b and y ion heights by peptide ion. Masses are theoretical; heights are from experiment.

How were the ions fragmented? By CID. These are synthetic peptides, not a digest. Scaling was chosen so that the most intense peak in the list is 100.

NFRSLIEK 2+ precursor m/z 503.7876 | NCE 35
147.11	6	y1
262.12	2	b2
276.16	18	y2
309.67	1	b5 2+
366.21	1	b6 2+
373.23	2	y6 2+
389.24	9	y3
418.22	6	b3
430.73	2	b7 2+
446.77	9	y7 2+
505.25	1	b4
589.36	8	y5
618.34	24	b5
731.42	98	b6
745.46	8	y6
860.46	100	b7
892.53	1	y7

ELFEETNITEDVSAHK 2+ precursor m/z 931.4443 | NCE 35
284.17	2	y2
355.21	6	y3
390.20	3	b3
442.24	18	y4
443.72	1	y8 2+
500.26	5	y9 2+
519.24	6	b4
541.31	20	y5
557.28	1	y10 2+
607.80	5	y11 2+
648.29	8	b5
656.34	21	y6
672.33	6	y12 2+
736.85	16	y13 2+
749.34	4	b6
785.38	20	y7
858.39	8	b15 2+
863.38	6	b7
866.92	11	y15 2+
886.43	100	y8
976.46	23	b8
999.51	25	y9
1077.51	9	b9
1113.55	34	y10
1206.55	3	b10
1214.60	35	y11
1321.58	6	b11
1343.64	22	y12
1420.65	5	b12
1472.69	10	y13
1507.68	2	b13
1578.72	1	b14
1715.78	11	b15

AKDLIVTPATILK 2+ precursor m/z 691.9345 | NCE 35
200.14	2	b2
260.20	3	y2
315.17	7	b3
320.71	1	b6 2+
371.23	1	b7 2+
372.24	1	y7 2+
373.28	2	y3
428.25	12	b4
455.27	1	b9 2+
474.33	2	y4
478.31	1	y9 2+
505.80	2	b10 2+
541.33	34	b5
545.37	4	y5
562.34	4	b11 2+
592.37	5	y11 2+
618.88	2	b12 2+
640.40	32	b6
642.42	29	y6
656.42	6	y12 2+
741.45	16	b7
743.47	50	y7
838.50	1	b8
842.53	100	y8
909.54	2	b9
955.62	35	y9
1010.59	2	b10
1068.70	11	y10
1123.67	10	b11
1183.73	23	y11
1236.76	8	b12

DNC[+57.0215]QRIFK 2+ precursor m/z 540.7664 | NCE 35
230.08	2	b2
282.19	1	y4 2+
294.18	8	y2
337.64	1	b5 2+
390.11	1	b3
394.18	1	b6 2+
407.27	3	y3
426.23	7	y6 2+
467.71	1	b7 2+
483.25	100	y7 2+
518.17	2	b4
563.37	4	y4
674.27	8	b5
691.42	5	y5
787.35	15	b6
851.46	4	y6
934.42	19	b7

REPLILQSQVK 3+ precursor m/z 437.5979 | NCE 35
143.58	1	b2 2+
147.11	5	y1
231.14	1	y4 2+
246.18	6	y2
248.65	2	b4 2+
286.15	6	b2
295.17	13	y5 2+
305.19	22	b5 2+
351.71	68	y6 2+
361.73	75	b6 2+
374.24	6	y3
383.20	2	b3
408.25	16	y7 2+
425.76	43	b7 2+
461.27	43	y4
464.79	1	y8 2+
469.28	8	b8 2+
496.29	49	b4
513.32	1	y9 2+
533.31	6	b9 2+
582.84	21	b10 2+
589.33	80	y5
609.37	100	b5
702.41	34	y6
722.46	9	b6
815.50	2	y7
850.51	1	b7
937.55	1	b8
1065.61	1	b9

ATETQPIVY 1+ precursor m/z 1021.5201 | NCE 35
302.13	1	b3
394.23	1	y3
403.18	2	b4
491.29	46	y4
531.24	11	b5
619.34	4	y5
628.29	1	b6
720.39	2	y6
741.38	19	b7
840.45	100	b8
849.44	1	y7
950.48	1	y8

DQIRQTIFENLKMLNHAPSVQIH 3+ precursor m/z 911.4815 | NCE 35
269.16	4	y2
292.16	1	y5 2+
321.17	1	b5 2+
357.18	1	b3
371.70	1	b6 2+
376.21	1	y7 2+
397.22	5	y3
428.24	1	b7 2+
444.74	1	y8 2+
496.29	5	y4
501.76	2	y9 2+
501.77	2	b8 2+
513.28	4	b4
558.30	2	y10 2+
566.29	3	b9 2+
583.32	4	y5
623.82	8	y11 2+
641.34	3	b5
680.37	81	y6
742.38	8	b6
743.90	6	b12 2+
744.41	6	y13 2+
751.41	33	y7
801.43	17	y14 2+
855.47	35	b7
865.97	32	b14 2+
888.47	24	y8
922.99	7	b15 2+
939.49	4	y16 2+
996.03	1	y17 2+
1002.51	36	y9
1002.54	36	b8
1075.56	7	b18 2+
1110.58	13	y19 2+
1115.60	16	y10
1119.08	3	b19 2+
1131.58	20	b9
1188.63	1	y20 2+
1232.64	100	b21 2+
1245.18	3	y21 2+
1245.62	12	b10
1246.64	28	y11
1358.71	22	b11
1374.73	4	y12
1486.80	6	b12
1487.82	8	y13
1601.86	1	y14
1617.84	1	b13
1730.90	1	y15
1730.93	1	b14
1844.97	1	b15
1982.03	1	b16

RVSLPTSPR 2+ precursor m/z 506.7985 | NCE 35
175.12	22	y1
256.18	10	b2
272.17	25	y2
277.18	1	b5 2+
279.16	2	y5 2+
343.21	11	b3
359.20	8	y3
371.22	1	b7 2+
379.21	4	y7 2+
419.74	1	b8 2+
456.29	43	b4
460.25	3	y4
553.35	3	b5
557.30	57	y5
654.39	28	b6
670.39	18	y6
741.43	100	b7
757.42	65	y7
838.48	12	b8
856.49	84	y8

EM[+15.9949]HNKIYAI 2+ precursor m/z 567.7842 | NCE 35
203.14	15	y2
277.09	8	b2
304.19	1	y5 2+
328.64	1	b5 2+
361.22	1	y6 2+
366.20	14	y3
385.19	3	b6 2+
414.14	5	b3
429.75	27	y7 2+
466.72	27	b7 2+
479.29	86	y4
502.24	100	b8 2+
503.26	40	y8 2+
528.19	3	b4
607.38	6	y5
656.28	6	b5
721.42	10	y6
769.37	19	b6
858.48	16	y7
932.43	26	b7
1003.47	7	b8
1005.52	1	y8